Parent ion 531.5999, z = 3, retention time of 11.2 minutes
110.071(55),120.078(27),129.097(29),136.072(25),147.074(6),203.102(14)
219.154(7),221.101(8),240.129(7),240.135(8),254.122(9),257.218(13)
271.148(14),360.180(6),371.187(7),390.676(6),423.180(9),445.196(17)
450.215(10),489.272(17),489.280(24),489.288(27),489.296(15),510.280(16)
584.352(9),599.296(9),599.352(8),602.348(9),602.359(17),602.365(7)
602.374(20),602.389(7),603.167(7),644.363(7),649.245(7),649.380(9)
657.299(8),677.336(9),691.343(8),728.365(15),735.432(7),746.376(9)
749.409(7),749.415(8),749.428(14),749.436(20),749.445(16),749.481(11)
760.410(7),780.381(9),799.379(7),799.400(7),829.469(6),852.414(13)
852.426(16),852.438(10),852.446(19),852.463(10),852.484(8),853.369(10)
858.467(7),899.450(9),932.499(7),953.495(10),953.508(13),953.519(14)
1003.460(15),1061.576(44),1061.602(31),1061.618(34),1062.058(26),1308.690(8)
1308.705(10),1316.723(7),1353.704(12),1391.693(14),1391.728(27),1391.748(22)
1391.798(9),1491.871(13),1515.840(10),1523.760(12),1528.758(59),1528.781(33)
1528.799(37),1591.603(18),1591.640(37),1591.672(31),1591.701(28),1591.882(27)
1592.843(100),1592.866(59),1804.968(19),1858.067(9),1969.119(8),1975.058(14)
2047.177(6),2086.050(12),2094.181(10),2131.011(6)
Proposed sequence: HM(ox)RQATCFLGRSIG [fairly confident, 90%]
Theoretical neutral mass: 1591.7712 Da; Explained intensity: 14%; Backbone bonds with an ion: 8 of 13; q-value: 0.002; Protein: Follistatin-related protein 3 (FSTL3, O95633); Organism: Homo sapiens; Stretches of unproven order: Q4-A5, G10-G14
Labelled peaks: 110.071 = Imm-H, 120.078 = Imm-F, 221.101 = b(3)^2, 371.187 = b(6)^2, 489.280 = y(5), 584.352 = y(6)-H2O, 602.365 = y(6), 728.365 = y(13)^2, 749.428 = y(7), 852.438 = y(8), 953.495 = y(9), 1308.690 = y(12), 1391.728 = y(13)-CH4SO

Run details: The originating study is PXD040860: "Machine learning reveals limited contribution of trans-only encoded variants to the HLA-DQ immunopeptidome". Material from Homo sapiens was analysed. Digestion: none; peptides measured without protease treatment. Recorded on TripleTOF 5600.